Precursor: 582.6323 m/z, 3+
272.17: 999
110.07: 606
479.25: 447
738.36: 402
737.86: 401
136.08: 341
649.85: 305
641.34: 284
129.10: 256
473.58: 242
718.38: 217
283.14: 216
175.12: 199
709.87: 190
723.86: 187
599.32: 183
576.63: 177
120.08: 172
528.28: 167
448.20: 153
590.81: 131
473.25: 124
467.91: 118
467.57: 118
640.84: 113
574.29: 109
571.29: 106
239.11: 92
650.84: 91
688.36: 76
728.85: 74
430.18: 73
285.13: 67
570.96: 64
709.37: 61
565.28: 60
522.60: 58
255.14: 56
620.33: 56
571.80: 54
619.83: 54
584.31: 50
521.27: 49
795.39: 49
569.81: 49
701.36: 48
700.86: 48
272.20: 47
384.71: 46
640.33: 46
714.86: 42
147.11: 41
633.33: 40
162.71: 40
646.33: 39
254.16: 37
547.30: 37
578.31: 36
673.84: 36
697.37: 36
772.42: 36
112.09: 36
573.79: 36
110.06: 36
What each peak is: 175.12 = y1; 272.17 = y2; 384.71 = y7^2; 599.32 = y11^2; 649.85 = y12^2; 718.38 = y13^2; 479.25 = y13^3; 528.28 = y14^3; 448.20 = b3; 737.86 = b13^2; 254.16 = y2-H2O; 255.14 = y2-NH3; 547.30 = y10-NH3^2; 590.81 = y11-NH3^2; 640.84 = y12-H2O^2; 641.34 = y12-NH3^2; 709.37 = y13-H2O^2; 709.87 = y13-NH3^2; 430.18 = b3-H2O; 728.85 = b13-H2O^2; 283.14 = a2; 576.63 = parent-H2O^3; 239.11 = internal HT; 285.13 = internal FH; 110.07 = imm H; 112.09 = imm R-NH3; 120.08 = imm F; 136.08 = imm Y; 738.36 = b13^2 M+1
Leading candidate: YFHTSVSRPGRGEPR [fairly confident]
Modifications: none
Molecular formula: C76H116N26O22
Share of listed intensity explained: 71%
Bonds covered: 7 of 14
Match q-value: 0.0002
From protein: HLA class I histocompatibility antigen, alpha chain E (HLA-E, P13747)
Observed mass: 1744.875 Da

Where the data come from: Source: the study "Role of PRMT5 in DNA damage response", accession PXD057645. Species sampled: Homo sapiens. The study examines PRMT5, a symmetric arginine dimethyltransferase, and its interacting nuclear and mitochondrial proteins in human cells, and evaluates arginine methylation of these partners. Conditions of this sample: treatment: untreated. Proteins were proteolysed with trypsin. The fragmentation method was HCD, and the measurements were made on Orbitrap Exploris 240.